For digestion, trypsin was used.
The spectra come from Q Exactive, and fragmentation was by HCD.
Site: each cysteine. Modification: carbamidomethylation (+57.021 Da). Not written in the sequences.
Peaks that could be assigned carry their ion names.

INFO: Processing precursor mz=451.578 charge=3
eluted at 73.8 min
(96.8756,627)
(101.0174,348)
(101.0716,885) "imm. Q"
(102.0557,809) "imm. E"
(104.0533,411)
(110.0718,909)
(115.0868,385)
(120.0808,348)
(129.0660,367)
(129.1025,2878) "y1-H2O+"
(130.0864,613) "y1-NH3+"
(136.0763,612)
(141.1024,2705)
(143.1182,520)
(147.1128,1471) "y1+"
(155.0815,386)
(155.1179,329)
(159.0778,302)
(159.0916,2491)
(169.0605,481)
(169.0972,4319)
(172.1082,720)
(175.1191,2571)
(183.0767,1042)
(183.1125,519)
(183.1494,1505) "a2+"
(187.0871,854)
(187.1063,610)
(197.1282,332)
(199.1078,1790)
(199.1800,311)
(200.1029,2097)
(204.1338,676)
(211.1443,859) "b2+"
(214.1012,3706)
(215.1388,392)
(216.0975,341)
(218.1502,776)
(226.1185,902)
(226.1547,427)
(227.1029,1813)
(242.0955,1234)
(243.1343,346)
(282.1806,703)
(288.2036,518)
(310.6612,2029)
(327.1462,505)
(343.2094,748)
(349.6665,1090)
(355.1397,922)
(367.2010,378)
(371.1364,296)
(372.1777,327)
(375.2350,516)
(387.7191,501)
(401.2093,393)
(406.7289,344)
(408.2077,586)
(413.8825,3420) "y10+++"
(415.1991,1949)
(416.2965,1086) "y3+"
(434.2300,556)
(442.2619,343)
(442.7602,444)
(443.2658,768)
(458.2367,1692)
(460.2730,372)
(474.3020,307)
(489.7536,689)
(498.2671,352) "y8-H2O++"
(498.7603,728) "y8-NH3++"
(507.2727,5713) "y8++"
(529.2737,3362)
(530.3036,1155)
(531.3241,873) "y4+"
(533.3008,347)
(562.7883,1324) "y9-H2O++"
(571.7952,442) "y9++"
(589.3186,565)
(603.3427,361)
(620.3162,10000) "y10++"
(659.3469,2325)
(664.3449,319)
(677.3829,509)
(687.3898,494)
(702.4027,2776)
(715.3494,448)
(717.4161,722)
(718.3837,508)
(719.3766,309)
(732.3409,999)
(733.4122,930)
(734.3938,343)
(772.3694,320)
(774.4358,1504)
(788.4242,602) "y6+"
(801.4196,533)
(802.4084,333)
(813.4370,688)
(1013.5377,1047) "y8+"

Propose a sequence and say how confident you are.
LPEPQQEDLRK - near certain